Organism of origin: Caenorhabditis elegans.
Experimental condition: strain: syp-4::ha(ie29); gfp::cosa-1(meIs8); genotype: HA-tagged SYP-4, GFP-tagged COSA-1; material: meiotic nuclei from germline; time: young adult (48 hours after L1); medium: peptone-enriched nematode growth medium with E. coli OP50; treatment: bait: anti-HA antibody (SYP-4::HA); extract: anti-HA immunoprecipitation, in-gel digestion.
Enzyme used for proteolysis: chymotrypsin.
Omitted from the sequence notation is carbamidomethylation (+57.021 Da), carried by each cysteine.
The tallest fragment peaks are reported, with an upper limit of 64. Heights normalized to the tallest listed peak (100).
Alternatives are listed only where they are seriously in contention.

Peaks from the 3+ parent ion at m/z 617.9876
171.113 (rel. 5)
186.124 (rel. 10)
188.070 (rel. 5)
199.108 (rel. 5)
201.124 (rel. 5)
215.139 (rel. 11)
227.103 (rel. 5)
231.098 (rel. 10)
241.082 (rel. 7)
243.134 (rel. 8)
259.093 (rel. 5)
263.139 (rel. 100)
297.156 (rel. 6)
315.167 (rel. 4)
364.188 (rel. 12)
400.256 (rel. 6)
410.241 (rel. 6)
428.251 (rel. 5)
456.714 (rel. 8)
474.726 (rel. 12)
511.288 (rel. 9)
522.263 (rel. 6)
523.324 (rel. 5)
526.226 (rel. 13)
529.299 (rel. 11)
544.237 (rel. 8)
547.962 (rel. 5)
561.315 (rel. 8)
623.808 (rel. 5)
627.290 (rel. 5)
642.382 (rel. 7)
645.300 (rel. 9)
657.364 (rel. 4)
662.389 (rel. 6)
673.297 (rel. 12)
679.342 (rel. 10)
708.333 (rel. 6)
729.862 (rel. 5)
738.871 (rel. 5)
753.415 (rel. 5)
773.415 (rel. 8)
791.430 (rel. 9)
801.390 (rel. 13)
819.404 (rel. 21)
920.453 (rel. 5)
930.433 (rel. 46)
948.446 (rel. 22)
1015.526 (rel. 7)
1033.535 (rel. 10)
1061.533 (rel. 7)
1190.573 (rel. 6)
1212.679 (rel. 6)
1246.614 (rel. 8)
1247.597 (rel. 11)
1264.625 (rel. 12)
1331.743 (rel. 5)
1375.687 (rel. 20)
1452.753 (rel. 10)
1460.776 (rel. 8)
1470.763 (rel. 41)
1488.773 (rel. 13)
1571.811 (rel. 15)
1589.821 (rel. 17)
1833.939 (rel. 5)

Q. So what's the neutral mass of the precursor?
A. A neutral mass of 1850.941 Da follows from (m/z − 1.00728) × 3.

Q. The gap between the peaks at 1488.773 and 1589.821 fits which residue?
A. A residue mass of 101.048, that of threonine (T), matches the observed gap of 101.048.

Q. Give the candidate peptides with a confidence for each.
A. EEERFKEIEGKLTPF (99%)

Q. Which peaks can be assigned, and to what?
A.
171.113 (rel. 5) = int TP-CO
186.124 (rel. 10) = int GK
188.070 (rel. 5) = ?
199.108 (rel. 5) = int TP
201.124 (rel. 5) = ?
215.139 (rel. 11) = int LT
227.103 (rel. 5) = ?
231.098 (rel. 10) = a2
241.082 (rel. 7) = b2-H2O
243.134 (rel. 8) = int EI
259.093 (rel. 5) = b2
263.139 (rel. 100) = y2
297.156 (rel. 6) = int EGK-H2O
315.167 (rel. 4) = int EGK
364.188 (rel. 12) = y3
400.256 (rel. 6) = int GKLT
410.241 (rel. 6) = ?
428.251 (rel. 5) = int IEGK
456.714 (rel. 8) = ?
474.726 (rel. 12) = b7²⁺
511.288 (rel. 9) = ?
522.263 (rel. 6) = b8-H2O²⁺
523.324 (rel. 5) = ?
526.226 (rel. 13) = b4-H2O
529.299 (rel. 11) = ?
544.237 (rel. 8) = b4
547.962 (rel. 5) = ?
561.315 (rel. 8) = int ERFK
623.808 (rel. 5) = ?
627.290 (rel. 5) = ?
642.382 (rel. 7) = ?
645.300 (rel. 9) = ?
657.364 (rel. 4) = ?
662.389 (rel. 6) = y6
673.297 (rel. 12) = b5-H2O
679.342 (rel. 10) = b11-H2O²⁺
708.333 (rel. 6) = ?
729.862 (rel. 5) = ?
738.871 (rel. 5) = ?
753.415 (rel. 5) = ?
773.415 (rel. 8) = y7-H2O
791.430 (rel. 9) = y7
801.390 (rel. 13) = b6-H2O
819.404 (rel. 21) = b6
920.453 (rel. 5) = a7
930.433 (rel. 46) = b7-H2O
948.446 (rel. 22) = b7
1015.526 (rel. 7) = ?
1033.535 (rel. 10) = a8
1061.533 (rel. 7) = b8
1190.573 (rel. 6) = b9
1212.679 (rel. 6) = ?
1246.614 (rel. 8) = ?
1247.597 (rel. 11) = b10
1264.625 (rel. 12) = ?
1331.743 (rel. 5) = ?
1375.687 (rel. 20) = b11
1452.753 (rel. 10) = ?
1460.776 (rel. 8) = a12
1470.763 (rel. 41) = b12-H2O
1488.773 (rel. 13) = b12
1571.811 (rel. 15) = b13-H2O
1589.821 (rel. 17) = b13
1833.939 (rel. 5) = ?

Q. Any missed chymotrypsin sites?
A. The peptide has 2, after F5 and L12.